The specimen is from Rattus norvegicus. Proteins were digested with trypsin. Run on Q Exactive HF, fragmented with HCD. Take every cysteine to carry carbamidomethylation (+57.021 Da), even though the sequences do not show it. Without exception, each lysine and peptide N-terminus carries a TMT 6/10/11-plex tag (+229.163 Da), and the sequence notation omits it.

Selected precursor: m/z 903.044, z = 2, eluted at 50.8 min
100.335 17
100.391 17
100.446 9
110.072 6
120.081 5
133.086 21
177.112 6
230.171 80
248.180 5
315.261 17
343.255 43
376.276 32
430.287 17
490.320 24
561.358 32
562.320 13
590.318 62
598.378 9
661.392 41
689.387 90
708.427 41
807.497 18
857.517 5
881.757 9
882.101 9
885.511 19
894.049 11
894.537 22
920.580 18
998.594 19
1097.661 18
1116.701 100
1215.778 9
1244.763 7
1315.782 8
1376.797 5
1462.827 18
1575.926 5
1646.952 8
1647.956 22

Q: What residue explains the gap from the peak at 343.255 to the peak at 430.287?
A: The separation is 87.032, consistent with serine (S) at residue mass 87.032.

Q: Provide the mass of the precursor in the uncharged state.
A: 1804.073 Da, from (m/z − 1.00728) × 2.

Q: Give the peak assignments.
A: 376.276 = y1, 490.320 = y2, 561.358 = y3, 708.427 = y4, 807.497 = y5, 920.580 = y6, 1116.701 = y8, 1215.778 = y9, 1462.827 = y11, 343.255 = b1, 430.287 = b2, 590.318 = b3, 689.387 = b4, 885.511 = b6, 998.594 = b7, 1097.661 = b8, 315.261 = a1, 562.320 = a3, 661.392 = a4, 857.517 = a6, 894.537 = prec-NH3++, 120.081 = F immonium, 230.171 = whole tag

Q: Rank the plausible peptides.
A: LSCVPVLVFANK
Certainty: 0.99

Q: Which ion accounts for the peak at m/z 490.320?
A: At m/z 490.320: y2, corresponding to the last 2 residues (NK), charge 1+.

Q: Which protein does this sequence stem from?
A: ADP-ribosylation factor-like protein 3 (Arl3, P37996), residues 116 to 127.

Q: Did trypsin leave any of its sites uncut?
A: None were missed.